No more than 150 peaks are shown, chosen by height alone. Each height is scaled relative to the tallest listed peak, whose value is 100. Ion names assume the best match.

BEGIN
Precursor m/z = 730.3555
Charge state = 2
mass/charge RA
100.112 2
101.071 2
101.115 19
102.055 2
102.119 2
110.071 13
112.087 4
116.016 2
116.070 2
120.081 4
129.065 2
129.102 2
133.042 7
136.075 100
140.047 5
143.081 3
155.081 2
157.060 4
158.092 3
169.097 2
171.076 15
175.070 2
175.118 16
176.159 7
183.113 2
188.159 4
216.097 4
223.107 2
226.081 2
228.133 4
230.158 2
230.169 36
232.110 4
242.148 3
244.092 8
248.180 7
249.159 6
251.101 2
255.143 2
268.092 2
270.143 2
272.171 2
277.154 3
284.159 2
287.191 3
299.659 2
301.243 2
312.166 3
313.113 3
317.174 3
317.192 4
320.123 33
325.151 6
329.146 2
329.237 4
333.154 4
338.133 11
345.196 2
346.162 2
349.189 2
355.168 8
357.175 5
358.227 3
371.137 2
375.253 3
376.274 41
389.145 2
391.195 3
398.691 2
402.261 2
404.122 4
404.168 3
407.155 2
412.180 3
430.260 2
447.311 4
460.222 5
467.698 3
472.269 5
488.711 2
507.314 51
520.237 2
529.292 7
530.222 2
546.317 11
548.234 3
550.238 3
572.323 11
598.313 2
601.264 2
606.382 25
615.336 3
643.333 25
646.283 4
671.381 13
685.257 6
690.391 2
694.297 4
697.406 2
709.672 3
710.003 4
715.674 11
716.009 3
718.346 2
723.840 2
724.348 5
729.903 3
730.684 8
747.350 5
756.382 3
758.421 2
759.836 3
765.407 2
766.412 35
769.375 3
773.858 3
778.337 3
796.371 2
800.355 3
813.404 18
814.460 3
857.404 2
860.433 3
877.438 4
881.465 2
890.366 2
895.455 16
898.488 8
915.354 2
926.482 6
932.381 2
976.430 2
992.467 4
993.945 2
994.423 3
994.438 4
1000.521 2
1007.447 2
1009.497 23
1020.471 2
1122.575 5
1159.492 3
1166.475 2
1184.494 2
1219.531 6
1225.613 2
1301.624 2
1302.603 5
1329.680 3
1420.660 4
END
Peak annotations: 102.055: imm(E), 133.042: imm(C(cam)), 136.075: imm(Y), 157.060: b2-H2O, 175.070: b2, 216.097: int. NE-CO, 223.107: int. SY-CO, 226.081: int. NE-H2O, 228.133: int. LN, 230.169: intact tag, 244.092: int. NE, 249.159: int. YL-CO, 251.101: int. SY, 277.154: int. YL, 320.123: b3-H2O, 338.133: b3, 357.175: int. LNE, 371.137: int. EC[Carbamidomethyl]V-H2O, 376.274: y1, 389.145: int. EC[Carbamidomethyl]V, 391.195: int. YLN, 404.122: int. NEC[Carbamidomethyl], 507.314: y2, 520.237: int. YLNE, 548.234: b5-NH3, 606.382: y3, 694.297: b6, 766.412: y4, 877.438: y5-H2O, 895.455: y5, 992.467: y6-NH3, 1009.497: y6, 1122.575: y7
Peptide matches:
1. SSYLNEC[Carbamidomethyl]VMK[TMT6plex], 0.90
Modifications: carbamidomethylation on C7 and a TMT 6/10/11-plex tag on K10 | Chemical formula: C59[13C]4H103N14[15N]O20S2 | Precursor mass error: -5.8 ppm | Explained intensity: 49% | Bonds covered: 8 of 9 | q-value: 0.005 | Protein's organism: Nematostella vectensis | Residues whose order the peaks leave open: none

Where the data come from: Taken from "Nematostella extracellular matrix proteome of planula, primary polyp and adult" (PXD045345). Material from Nematostella vectensis was analysed. Recorded for this sample: material: decellularized mesoglea (extracellular matrix). Peptides were generated by digestion with trypsin. Spectrometer: Q Exactive.